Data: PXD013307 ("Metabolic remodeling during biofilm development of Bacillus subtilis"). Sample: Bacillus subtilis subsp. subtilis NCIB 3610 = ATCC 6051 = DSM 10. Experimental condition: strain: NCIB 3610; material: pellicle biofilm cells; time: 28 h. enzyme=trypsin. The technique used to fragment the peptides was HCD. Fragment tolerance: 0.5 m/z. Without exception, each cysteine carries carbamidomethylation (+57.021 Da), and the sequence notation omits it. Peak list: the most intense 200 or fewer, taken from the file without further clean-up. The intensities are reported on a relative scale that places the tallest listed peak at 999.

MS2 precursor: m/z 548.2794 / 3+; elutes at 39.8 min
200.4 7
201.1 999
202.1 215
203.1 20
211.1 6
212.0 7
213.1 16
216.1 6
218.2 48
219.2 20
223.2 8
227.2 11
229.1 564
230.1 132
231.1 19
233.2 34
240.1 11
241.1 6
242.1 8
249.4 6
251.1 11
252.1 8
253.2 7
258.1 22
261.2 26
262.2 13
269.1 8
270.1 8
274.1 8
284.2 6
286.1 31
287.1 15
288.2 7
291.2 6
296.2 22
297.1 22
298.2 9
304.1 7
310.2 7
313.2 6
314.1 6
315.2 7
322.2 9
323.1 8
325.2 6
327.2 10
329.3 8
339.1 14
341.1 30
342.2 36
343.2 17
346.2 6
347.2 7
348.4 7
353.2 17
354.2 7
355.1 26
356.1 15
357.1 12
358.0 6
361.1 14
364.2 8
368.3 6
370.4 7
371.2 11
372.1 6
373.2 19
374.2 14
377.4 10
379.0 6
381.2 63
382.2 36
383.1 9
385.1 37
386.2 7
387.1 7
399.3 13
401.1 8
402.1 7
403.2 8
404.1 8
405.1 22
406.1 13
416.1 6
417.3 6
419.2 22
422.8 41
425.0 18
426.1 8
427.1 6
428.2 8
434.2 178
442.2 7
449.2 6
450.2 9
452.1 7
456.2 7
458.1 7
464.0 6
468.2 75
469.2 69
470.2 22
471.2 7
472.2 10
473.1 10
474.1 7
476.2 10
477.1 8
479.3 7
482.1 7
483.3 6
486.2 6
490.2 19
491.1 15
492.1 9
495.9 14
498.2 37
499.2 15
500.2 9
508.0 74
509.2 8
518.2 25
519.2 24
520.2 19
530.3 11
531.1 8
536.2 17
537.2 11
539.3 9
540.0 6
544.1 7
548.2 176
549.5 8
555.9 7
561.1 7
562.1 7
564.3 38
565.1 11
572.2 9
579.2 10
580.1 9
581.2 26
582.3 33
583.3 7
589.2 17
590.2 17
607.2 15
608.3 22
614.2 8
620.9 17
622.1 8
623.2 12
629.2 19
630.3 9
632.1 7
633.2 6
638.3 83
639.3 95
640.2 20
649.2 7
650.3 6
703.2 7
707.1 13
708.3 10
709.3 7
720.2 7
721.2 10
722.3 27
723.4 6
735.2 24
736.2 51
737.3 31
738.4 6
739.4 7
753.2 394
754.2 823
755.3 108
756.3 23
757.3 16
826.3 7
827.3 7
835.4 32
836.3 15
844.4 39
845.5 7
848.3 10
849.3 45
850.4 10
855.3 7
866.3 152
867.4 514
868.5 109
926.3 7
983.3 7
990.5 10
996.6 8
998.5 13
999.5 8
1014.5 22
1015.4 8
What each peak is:
844.4 y7
422.8 y7^2
385.1 b4-H2O
386.2 b4-H2O+i
845.5 y7+i
Putative peptide: ETGDILGISQMHVSR
Assignment confidence: probable, 90%
Other contenders: -
Modified residues: none; Molecular formula: C68H115N21O24S; Explained intensity: 2%; Cleavages seen: 1 of 14; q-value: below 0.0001; From protein: RNA polymerase sigma-B factor (sigB, P06574); Order not fixed by the main ion series: E1-I8, S9-R15